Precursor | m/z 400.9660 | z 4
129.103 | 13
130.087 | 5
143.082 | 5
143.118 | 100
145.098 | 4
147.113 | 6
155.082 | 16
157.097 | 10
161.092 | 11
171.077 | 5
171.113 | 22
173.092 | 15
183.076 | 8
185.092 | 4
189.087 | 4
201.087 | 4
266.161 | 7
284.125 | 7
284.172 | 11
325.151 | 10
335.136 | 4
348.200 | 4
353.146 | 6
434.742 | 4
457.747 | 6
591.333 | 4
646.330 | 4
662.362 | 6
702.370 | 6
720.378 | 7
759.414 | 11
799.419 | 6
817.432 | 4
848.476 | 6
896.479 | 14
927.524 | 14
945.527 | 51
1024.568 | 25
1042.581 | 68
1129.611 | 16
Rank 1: GLEATSPPKEGHIHK
Match confidence: 0.99
Close rivals: none
PTMs: none
Elemental formula: C70H113N21O22
Theoretical neutral mass: 1599.8369 Da
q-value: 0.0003
From protein: Uncharacterized protein (SMACR_00711, A0A8S8ZSX0)
Species: Sordaria macrospora
Neutral mass: 1599.835 Da
Order taken from the database: G1-L2, E3-T5, G11-I13
Peak assignments: 129.103 = y1-H2O, 130.087 = y1-NH3, 143.118 = a2, 145.098 = internal-AT-CO, 147.113 = y1, 155.082 = internal-AT-H2O, 157.097 = internal-SP-CO, 161.092 = internal-TS-CO, 171.077 = internal-TS-H2O, 171.113 = b2, 173.092 = internal-AT, 183.076 = internal-EA-H2O, 185.092 = internal-SP, 189.087 = internal-TS, 201.087 = internal-EA, 266.161 = y2-H2O, 284.172 = y2, 348.200 = y9^3+, 591.333 = y5, 646.330 = internal-PPKEGH, 662.362 = internal-PKEGHI, 702.370 = y6-H2O, 720.378 = y6, 848.476 = y7, 927.524 = y8-H2O, 945.527 = y8, 1024.568 = y9-H2O, 1042.581 = y9, 1129.611 = y10

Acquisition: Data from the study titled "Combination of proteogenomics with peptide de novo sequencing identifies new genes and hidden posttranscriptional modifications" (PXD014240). The material is from Sordaria macrospora. Sample details: strain: R19027 (wild type); genotype: wild type; genome: PRJNA391581; material: mycelium; time: 7 days; medium: BMM liquid medium; method: trypsin digestion, pH 8. Enzyme used for proteolysis: trypsin.